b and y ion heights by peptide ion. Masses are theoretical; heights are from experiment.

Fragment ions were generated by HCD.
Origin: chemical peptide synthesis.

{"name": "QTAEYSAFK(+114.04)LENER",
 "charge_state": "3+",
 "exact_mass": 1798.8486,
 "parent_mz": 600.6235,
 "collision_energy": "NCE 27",
 "ions": [[175.119,6.0,"y1"],[230.114,7.0,"b2"],[301.151,1.0,"b3"],[304.162,5.0,"y2"],[330.669,4.0,"y5^2"],[418.204,26.0,"y3"],[430.193,3.0,"b4"],[451.738,36.0,"y6^2"],[525.272,41.0,"y7^2"],[547.247,62.0,"y4"],[560.791,15.0,"y8^2"],[593.257,2.0,"b5"],[604.307,31.0,"y9^2"],[660.331,100.0,"y5"],[680.289,2.0,"b6"],[685.839,43.0,"y10^2"],[750.360,13.0,"y11^2"],[751.326,3.0,"b7"],[785.878,17.0,"y12^2"],[836.402,7.0,"y13^2"],[898.394,6.0,"b8"],[902.469,31.0,"y6"],[1049.537,16.0,"y7"],[1120.575,6.0,"y8"],[1207.607,5.0,"y9"]]}

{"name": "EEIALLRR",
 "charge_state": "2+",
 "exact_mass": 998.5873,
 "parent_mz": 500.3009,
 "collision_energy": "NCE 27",
 "ions": [[175.119,51.0,"y1"],[259.092,29.0,"b2"],[279.198,2.0,"y4^2"],[314.716,9.0,"y5^2"],[331.220,5.0,"y2"],[371.258,100.0,"y6^2"],[372.177,8.0,"b3"],[435.780,50.0,"y7^2"],[443.214,9.0,"b4"],[444.304,10.0,"y3"],[556.298,5.0,"b5"],[557.388,9.0,"y4"],[628.425,18.0,"y5"],[741.509,8.0,"y6"],[825.483,38.0,"b7"]]}

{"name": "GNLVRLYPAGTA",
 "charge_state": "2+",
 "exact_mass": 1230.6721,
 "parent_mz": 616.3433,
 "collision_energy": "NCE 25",
 "ions": [[172.072,8.0,"b2"],[191.103,20.0,"y2"],[248.124,11.0,"y3"],[285.156,9.0,"b3"],[384.224,4.0,"b4"],[408.740,2.0,"b7^2"],[416.214,74.0,"y5"],[457.266,10.0,"b8^2"],[492.785,6.0,"b9^2"],[521.296,16.0,"b10^2"],[530.811,1.0,"y10^2"],[540.325,6.0,"b5"],[571.819,32.0,"b11^2"],[579.277,10.0,"y6"],[653.409,12.0,"b6"],[692.361,1.0,"y7"],[816.473,100.0,"b7"],[848.462,7.0,"y8"],[947.531,7.0,"y9"],[984.562,36.0,"b9"],[1041.584,32.0,"b10"],[1060.615,2.0,"y10"]]}

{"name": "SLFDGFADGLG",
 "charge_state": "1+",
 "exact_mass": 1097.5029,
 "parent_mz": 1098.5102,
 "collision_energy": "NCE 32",
 "ions": [[201.123,100.0,"b2"],[348.192,41.5,"b3"],[463.219,39.6,"b4"],[520.240,75.5,"b5"],[667.309,58.5,"b6"],[738.346,41.5,"b7"],[910.394,43.4,"b9"]]}

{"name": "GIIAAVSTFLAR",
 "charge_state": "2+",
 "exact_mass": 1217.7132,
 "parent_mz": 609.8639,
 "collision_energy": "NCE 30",
 "ions": [[171.113,22.0,"b2"],[175.119,11.0,"y1"],[246.156,7.0,"y2"],[284.197,50.0,"b3"],[355.234,29.0,"b4"],[359.240,7.0,"y3"],[426.271,22.0,"b5"],[506.309,13.0,"y4"],[524.811,3.0,"y10^2"],[525.340,6.0,"b6"],[607.356,22.0,"y5"],[612.372,2.0,"b7"],[694.388,91.0,"y6"],[793.457,77.0,"y7"],[864.494,97.0,"y8"],[935.531,100.0,"y9"],[1048.615,17.0,"y10"]]}

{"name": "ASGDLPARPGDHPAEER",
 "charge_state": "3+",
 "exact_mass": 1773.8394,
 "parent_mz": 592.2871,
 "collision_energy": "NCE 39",
 "ions": [[159.076,31.0,"b2"],[175.119,39.0,"y1"],[216.098,2.0,"b3"],[301.151,16.0,"y5^2"],[304.162,48.0,"y2"],[331.125,22.0,"b4"],[369.680,2.0,"y6^2"],[433.204,8.0,"y3"],[444.209,2.0,"b5"],[504.241,30.0,"y4"],[541.262,6.0,"b6"],[582.281,2.0,"y10^2"],[601.294,53.0,"y5"],[617.800,8.0,"y11^2"],[636.310,5.0,"b13^2"],[666.326,100.0,"y12^2"],[722.868,59.0,"y13^2"],[738.353,89.0,"y6"],[780.382,8.0,"y14^2"],[808.892,22.0,"y15^2"],[852.408,14.0,"y16^2"],[1007.454,33.0,"y9"],[1037.501,10.0,"b11"],[1174.560,2.0,"b12"]]}

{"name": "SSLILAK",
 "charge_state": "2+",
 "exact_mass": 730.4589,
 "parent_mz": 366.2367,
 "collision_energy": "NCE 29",
 "ions": [[147.113,68.0,"y1"],[175.071,40.0,"b2"],[218.150,100.0,"y2"],[288.155,6.0,"b3"],[331.234,91.0,"y3"],[401.239,2.0,"b4"],[444.318,89.0,"y4"],[557.402,71.0,"y5"],[644.434,33.0,"y6"]]}

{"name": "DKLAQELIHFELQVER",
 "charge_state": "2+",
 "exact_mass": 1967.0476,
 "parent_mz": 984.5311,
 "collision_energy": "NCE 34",
 "ions": [[175.119,100.0,"y1"],[244.129,47.0,"b2"],[304.162,13.0,"y2"],[357.213,45.0,"b3"],[403.230,14.0,"y3"],[428.250,24.0,"b4"],[529.275,23.0,"y8^2"],[531.289,20.0,"y4"],[556.309,8.0,"b5"],[598.327,6.0,"b10^2"],[644.373,49.0,"y5"],[685.352,15.0,"b6"],[773.415,39.0,"y6"],[798.436,15.0,"b7"],[806.428,16.0,"y13^2"],[862.970,7.0,"y14^2"],[920.484,86.0,"y7"]]}

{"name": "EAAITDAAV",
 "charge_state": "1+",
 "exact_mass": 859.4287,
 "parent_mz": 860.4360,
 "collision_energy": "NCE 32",
 "ions": [[189.123,5.0,"y2"],[201.087,24.0,"b2"],[260.160,5.0,"y3"],[272.124,100.0,"b3"],[385.208,18.0,"b4"],[476.235,3.0,"y5"],[486.256,9.0,"b5"],[601.283,13.0,"b6"],[672.320,15.0,"b7"],[743.357,5.0,"b8"]]}

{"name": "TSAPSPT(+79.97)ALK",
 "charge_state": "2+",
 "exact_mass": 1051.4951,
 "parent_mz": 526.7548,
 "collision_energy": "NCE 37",
 "ions": [[147.113,100.0,"y1"],[189.087,39.0,"b2"],[260.197,10.0,"y2"],[331.234,12.0,"y3"],[357.177,12.0,"b4"],[397.196,31.0,"y7^2"],[609.301,10.0,"y5"],[793.386,38.0,"y7"],[864.423,8.0,"y8"]]}

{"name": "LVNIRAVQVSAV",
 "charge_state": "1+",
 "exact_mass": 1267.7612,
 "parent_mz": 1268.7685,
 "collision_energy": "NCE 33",
 "ions": [[213.160,21.0,"b2"],[327.203,100.0,"b3"],[596.388,58.0,"b5"],[667.425,32.0,"b6"],[766.493,37.0,"b7"],[894.552,40.0,"b8"],[1151.690,32.0,"b11"]]}

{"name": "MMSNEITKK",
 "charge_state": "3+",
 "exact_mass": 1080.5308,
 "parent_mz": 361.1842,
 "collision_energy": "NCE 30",
 "ions": [[147.113,40.0,"y1"],[188.631,2.0,"y3^2"],[245.173,5.0,"y4^2"],[263.088,17.0,"b2"],[275.208,38.0,"y2"],[350.120,4.0,"b3"],[366.716,11.0,"y6^2"],[376.255,100.0,"y3"],[410.232,34.0,"y7^2"],[464.163,6.0,"b4"],[475.752,18.0,"y8^2"],[489.340,43.0,"y4"],[593.206,7.0,"b5"],[618.382,36.0,"y5"],[732.425,40.0,"y6"],[819.457,74.0,"y7"]]}